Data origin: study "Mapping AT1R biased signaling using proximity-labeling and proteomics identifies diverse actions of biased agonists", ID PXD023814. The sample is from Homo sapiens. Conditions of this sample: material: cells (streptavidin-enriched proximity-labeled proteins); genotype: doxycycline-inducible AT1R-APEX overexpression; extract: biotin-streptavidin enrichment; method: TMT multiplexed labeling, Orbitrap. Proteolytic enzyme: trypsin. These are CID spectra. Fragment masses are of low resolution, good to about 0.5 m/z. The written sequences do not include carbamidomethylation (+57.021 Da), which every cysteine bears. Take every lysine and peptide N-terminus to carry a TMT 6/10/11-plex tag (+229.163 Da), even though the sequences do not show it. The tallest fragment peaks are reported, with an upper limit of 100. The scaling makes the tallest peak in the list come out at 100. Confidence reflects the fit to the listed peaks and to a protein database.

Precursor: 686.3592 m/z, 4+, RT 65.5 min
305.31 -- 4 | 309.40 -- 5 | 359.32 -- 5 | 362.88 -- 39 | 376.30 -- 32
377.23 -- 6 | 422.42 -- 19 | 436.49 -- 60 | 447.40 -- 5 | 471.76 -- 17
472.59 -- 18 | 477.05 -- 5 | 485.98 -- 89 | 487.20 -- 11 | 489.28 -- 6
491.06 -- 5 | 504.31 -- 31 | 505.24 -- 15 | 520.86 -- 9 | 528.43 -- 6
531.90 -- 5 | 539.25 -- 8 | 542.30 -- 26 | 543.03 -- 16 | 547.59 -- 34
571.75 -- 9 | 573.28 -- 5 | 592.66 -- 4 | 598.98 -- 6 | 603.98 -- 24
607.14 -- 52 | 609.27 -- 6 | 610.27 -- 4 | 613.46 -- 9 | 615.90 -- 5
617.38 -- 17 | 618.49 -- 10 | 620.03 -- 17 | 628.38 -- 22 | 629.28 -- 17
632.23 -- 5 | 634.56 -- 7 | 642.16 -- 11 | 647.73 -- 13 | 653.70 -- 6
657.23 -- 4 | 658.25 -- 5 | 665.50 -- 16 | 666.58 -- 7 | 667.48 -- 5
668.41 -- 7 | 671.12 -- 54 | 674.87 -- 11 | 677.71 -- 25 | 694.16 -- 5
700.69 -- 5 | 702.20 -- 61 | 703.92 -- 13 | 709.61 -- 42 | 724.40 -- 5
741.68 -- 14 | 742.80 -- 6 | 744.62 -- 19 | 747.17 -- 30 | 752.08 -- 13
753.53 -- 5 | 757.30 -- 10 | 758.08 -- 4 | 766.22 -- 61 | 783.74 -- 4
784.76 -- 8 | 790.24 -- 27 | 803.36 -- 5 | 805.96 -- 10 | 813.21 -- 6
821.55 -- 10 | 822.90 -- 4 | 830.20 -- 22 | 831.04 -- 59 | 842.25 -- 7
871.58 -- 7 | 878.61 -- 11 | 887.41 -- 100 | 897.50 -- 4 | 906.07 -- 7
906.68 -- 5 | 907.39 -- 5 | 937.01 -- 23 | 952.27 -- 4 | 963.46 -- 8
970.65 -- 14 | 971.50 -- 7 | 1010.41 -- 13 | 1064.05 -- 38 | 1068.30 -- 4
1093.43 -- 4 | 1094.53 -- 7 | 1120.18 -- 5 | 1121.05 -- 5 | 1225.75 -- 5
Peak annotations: no assignments
Candidate sequences: not identified
Measured neutral mass: 2741.408 Da